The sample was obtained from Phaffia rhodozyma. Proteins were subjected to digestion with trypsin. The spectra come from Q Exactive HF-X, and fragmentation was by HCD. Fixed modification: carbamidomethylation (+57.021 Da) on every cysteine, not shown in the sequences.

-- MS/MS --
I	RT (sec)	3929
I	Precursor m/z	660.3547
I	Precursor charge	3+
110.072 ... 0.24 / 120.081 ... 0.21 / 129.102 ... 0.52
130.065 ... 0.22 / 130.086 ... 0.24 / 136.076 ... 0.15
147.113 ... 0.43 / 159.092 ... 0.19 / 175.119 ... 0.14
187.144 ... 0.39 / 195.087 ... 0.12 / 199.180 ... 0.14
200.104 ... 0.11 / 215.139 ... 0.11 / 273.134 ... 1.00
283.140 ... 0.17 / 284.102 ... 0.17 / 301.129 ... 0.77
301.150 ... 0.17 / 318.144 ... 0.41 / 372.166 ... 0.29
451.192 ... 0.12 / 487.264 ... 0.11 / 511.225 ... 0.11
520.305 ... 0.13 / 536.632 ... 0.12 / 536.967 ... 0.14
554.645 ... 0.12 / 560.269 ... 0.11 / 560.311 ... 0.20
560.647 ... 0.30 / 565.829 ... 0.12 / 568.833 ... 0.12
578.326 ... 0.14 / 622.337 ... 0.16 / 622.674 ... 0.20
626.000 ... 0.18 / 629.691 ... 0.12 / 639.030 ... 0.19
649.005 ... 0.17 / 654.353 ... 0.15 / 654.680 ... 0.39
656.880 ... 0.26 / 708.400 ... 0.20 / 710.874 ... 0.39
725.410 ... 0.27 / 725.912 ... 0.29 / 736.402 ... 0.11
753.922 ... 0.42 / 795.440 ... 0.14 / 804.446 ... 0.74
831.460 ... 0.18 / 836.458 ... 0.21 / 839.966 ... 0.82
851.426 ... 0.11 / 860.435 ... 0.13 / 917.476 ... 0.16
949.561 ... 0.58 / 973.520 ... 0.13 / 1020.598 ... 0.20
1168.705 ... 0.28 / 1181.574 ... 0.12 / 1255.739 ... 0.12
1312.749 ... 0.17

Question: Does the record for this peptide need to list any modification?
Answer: No reportable modification.

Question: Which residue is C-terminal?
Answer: Lysine, K.

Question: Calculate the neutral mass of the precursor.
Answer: 1978.042 Da. Working: subtract the proton mass 1.00728 from the m/z, then multiply by 3.

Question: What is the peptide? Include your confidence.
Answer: NWATGHGSPLSLRPASSLK
Estimated confidence: 99%

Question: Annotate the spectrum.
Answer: immonium H at 110.07, y1-H2O at 129.10, y1-NH3 at 130.09, y1 at 147.11, immonium W at 159.09, int GH at 195.09, a2 at 273.13, b2-NH3 at 284.10, b2 at 301.13, b3 at 372.17, y16+++ at 536.63, y16+++ M+1 at 536.97, y17+++ at 560.31, y17+++ M+1 at 560.65, y18+++ at 622.34, y18+++ M+1 at 622.67, precursor-H2O+++ at 654.35, precursor-NH3+++ at 654.68, y13++ at 656.88, y14++ at 725.41, y14++ M+1 at 725.91, y15++ at 753.92, y16-H2O++ at 795.44, y16++ at 804.45, y17++ at 839.97, b17-H2O++ at 851.43, b17++ at 860.44, y11 at 1168.71, y12 at 1255.74, y13 at 1312.75